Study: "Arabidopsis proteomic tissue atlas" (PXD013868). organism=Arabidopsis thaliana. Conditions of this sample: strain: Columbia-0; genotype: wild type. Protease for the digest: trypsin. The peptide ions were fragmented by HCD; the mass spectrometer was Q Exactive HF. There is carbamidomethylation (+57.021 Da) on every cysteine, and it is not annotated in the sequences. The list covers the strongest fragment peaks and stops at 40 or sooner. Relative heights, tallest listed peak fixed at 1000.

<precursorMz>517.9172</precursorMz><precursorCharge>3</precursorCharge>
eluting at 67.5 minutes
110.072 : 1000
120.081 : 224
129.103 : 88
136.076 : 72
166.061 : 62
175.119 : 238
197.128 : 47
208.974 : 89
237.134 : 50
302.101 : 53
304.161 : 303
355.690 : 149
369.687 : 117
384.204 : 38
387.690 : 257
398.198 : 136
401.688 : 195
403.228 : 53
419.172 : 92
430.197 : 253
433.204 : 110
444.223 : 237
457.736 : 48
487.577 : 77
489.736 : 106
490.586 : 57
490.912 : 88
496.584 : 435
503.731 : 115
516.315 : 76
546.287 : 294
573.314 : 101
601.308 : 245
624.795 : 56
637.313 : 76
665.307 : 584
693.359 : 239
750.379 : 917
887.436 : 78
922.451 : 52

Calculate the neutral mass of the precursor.
Result 1550.730 Da; calc: (m/z − 1.00728) × 3.

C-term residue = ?
It is arginine (R).

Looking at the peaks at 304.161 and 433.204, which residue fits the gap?
A gap of 129.043 fits glutamate (E), residue mass 129.043.

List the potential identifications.
1) M[+15.9949]RDVFHGFLEER (confidence 99%)

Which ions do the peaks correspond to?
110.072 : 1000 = immonium H
120.081 : 224 = immonium F
129.103 : 88 = ?
136.076 : 72 = ?
166.061 : 62 = ?
175.119 : 238 = y1
197.128 : 47 = ?
208.974 : 89 = ?
237.134 : 50 = ?
302.101 : 53 = ?
304.161 : 303 = y2
355.690 : 149 = ?
369.687 : 117 = ?
384.204 : 38 = int. VFH
387.690 : 257 = ?
398.198 : 136 = ?
401.688 : 195 = b6(2+)
403.228 : 53 = ?
419.172 : 92 = b3
430.197 : 253 = b7(2+)
433.204 : 110 = y3
444.223 : 237 = y7(2+)
457.736 : 48 = ?
487.577 : 77 = ?
489.736 : 106 = ?
490.586 : 57 = ?
490.912 : 88 = ?
496.584 : 435 = precursor-64(3+)
503.731 : 115 = b8(2+)
516.315 : 76 = ?
546.287 : 294 = y4
573.314 : 101 = ?
601.308 : 245 = b5-64
624.795 : 56 = b10(2+)
637.313 : 76 = a5
665.307 : 584 = b5
693.359 : 239 = y5
750.379 : 917 = y6
887.436 : 78 = y7
922.451 : 52 = ?